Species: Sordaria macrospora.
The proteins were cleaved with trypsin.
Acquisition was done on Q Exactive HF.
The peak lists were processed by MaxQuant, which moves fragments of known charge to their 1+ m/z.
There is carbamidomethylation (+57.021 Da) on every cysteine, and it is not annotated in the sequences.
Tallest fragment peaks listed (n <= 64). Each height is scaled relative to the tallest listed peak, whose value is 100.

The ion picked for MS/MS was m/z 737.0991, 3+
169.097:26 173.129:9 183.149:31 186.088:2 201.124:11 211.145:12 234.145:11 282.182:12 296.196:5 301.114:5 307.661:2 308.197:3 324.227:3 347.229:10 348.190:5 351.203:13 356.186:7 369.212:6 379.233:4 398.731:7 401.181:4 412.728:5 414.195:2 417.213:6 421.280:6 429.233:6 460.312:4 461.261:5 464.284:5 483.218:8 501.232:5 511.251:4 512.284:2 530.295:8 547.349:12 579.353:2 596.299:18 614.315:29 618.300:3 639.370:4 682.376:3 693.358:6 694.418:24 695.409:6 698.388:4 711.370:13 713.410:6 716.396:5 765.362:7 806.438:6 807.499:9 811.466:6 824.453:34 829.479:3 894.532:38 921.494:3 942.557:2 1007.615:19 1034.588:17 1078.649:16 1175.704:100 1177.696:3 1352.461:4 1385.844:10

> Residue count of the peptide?
Residues: 21.

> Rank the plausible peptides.
LSLDGQPLPIPALSIFSIISK
Assignment confidence: 99%

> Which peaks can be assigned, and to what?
[(234.145, "y2"), (347.229, "y3"), (460.312, "y4"), (547.349, "y5"), (694.418, "y6"), (807.499, "y7"), (894.532, "y8"), (1007.615, "y9"), (1078.649, "y10"), (1175.704, "y11"), (1385.844, "y13"), (201.124, "b2"), (429.233, "b4"), (614.315, "b6"), (711.370, "b7"), (824.453, "b8"), (1034.588, "b10"), (579.353, "y11-H2O++"), (296.196, "b3-H2O"), (596.299, "b6-H2O"), (693.358, "b7-H2O"), (806.438, "b8-H2O"), (173.129, "a2"), (169.097, "internal-PA"), (183.149, "internal-PL-CO"), (186.088, "internal-GQ"), (211.145, "internal-PL"), (282.182, "internal-IPA"), (301.114, "internal-DGQ"), (308.197, "internal-PLP"), (324.227, "internal-LPI"), (348.190, "internal-SIF"), (369.212, "internal-PALS"), (379.233, "internal-PIPA"), (414.195, "internal-LDGQ"), (421.280, "internal-PLPI")]

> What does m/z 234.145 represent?
The ion at m/z 234.145 is y2, corresponding to the last 2 residues (SK), charge 1+.

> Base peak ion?
The peak at m/z 1175.704 is assigned to y11, which represents the last 11 residues (PALSIFSIISK), charge 1+.